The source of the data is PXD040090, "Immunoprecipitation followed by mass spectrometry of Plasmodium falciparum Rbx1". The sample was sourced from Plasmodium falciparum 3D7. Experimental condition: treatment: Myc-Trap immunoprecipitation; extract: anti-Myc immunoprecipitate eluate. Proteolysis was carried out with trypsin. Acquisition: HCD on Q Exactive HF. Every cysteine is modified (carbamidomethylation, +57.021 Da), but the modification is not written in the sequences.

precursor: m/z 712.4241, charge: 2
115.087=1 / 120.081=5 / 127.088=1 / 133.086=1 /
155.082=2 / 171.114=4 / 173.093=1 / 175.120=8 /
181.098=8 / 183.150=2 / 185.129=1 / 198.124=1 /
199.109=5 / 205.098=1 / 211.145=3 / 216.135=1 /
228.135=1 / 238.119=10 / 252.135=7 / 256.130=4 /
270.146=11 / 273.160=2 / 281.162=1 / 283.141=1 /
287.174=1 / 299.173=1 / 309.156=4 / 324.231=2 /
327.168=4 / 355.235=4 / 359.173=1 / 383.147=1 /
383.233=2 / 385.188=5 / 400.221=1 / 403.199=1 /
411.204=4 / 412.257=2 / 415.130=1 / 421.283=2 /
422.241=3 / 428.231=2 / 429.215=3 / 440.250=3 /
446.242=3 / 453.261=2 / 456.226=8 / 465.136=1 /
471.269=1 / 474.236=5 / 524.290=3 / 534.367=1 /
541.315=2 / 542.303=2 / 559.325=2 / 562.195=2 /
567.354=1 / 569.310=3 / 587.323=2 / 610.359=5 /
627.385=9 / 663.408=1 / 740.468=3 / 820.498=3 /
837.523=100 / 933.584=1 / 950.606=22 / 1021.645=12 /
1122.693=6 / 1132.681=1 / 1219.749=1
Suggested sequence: FGPTAIPLPLLER
Confidence in the match: high
Alternatives: none found
Calculated mass: 1422.8235 Da | Backbone bonds with an ion: 8 of 12 | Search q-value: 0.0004 | Protein: Malate:quinone oxidoreductase (PF3D7_0616800, C6KT09) | Location: 356-368 | Organism: Plasmodium falciparum | Precursor neutral mass: 1422.834 Da
Interpreted peaks: 175.120 [y1+], 627.385 [y5+], 740.468 [y6+], 837.523 [y7+], 950.606 [y8+], 1021.645 [y9+], 1122.693 [y10+], 1219.749 [y11+], 205.098 [b2+], 403.199 [b4+], 474.236 [b5+], 587.323 [b6+], 400.221 [y3-NH3+], 610.359 [y5-NH3+], 820.498 [y7-NH3+], 933.584 [y8-NH3+], 385.188 [b4-H2O+], 456.226 [b5-H2O+], 569.310 [b6-H2O+], 446.242 [a5+], 559.325 [a6+], 127.088 [int. GP-CO], 155.082 [int. GP], 171.114 [int. PT-CO], 173.093 [int. TA], 181.098 [int. PT-H2O], 183.150 [int. IP-CO], 185.129 [int. AI], 199.109 [int. PT], 211.145 [int. IP], 238.119 [int. GPT-H2O], 252.135 [int. PTA-H2O], 256.130 [int. GPT], 270.146 [int. PTA], 324.231 [int. IPL], 327.168 [int. GPTA], 383.233 [int. PTAI], 421.283 [int. IPLP], 534.367 [int. PLPLL], 663.408 [int. PLPLLE], 120.081 [F immonium]